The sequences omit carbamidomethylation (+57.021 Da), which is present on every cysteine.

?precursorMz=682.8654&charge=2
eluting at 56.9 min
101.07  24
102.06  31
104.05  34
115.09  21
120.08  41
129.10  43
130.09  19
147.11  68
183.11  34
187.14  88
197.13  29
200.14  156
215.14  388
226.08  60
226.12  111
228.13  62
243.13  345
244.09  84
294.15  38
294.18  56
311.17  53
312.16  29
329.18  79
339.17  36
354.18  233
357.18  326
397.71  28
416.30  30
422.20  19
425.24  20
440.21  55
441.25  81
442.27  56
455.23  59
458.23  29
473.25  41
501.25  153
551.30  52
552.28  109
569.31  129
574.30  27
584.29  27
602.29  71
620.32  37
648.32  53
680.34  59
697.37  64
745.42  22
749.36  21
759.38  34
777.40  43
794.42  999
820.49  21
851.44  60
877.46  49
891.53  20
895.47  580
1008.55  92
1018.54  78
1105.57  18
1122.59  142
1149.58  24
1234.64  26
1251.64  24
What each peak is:
| m/z | ion |
|---|---|
| 147.11 | y(1) |
| 294.18 | y(2) |
| 441.25 | y(3) |
| 569.31 | y(4) |
| 697.37 | y(5) |
| 794.42 | y(6) |
| 397.71 | y(6)++ |
| 895.47 | y(7) |
| 1008.55 | y(8) |
| 1122.59 | y(9) |
| 1251.64 | y(10) |
| 243.13 | b(2) |
| 357.18 | b(3) |
| 129.10 | y(1)-H2O |
| 130.09 | y(1)-NH3 |
| 551.30 | y(4)-H2O |
| 552.28 | y(4)-NH3 |
| 680.34 | y(5)-NH3 |
| 777.40 | y(6)-NH3 |
| 877.46 | y(7)-H2O |
| 1105.57 | y(9)-NH3 |
| 339.17 | b(3)-H2O |
| 215.14 | a(2) |
| 329.18 | a(3) |
| 200.14 | internal NI-CO |
| 226.08 | internal EN-H2O |
| 226.12 | internal PQ |
| 228.13 | internal NI |
| 244.09 | internal EN |
| 354.18 | internal PQQ |
| 455.23 | internal TPQQ |
| 458.23 | internal ENIT |
| 501.25 | internal PQQF |
| 648.32 | internal PQQFF |
| 101.07 | imm Q |
| 102.06 | imm E |
| 120.08 | imm F |
Candidate sequences:
#1 IENITPQQFFK - 0.99
Mods: none
Elemental formula: C64H97N15O18
Calculated mass: 1363.7136 Da
Precursor mass error: +1.9 ppm
Backbone bonds with an ion: 10 of 10
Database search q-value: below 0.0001
Observed mass: 1363.716 Da
Order taken from the database: none

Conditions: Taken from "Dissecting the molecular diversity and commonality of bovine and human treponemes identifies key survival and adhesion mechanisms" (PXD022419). Sample conditions: organism: Treponema phagedenis; material: cell pellet. Digestion was done with trypsin. The instrument in this experiment was Q Exactive.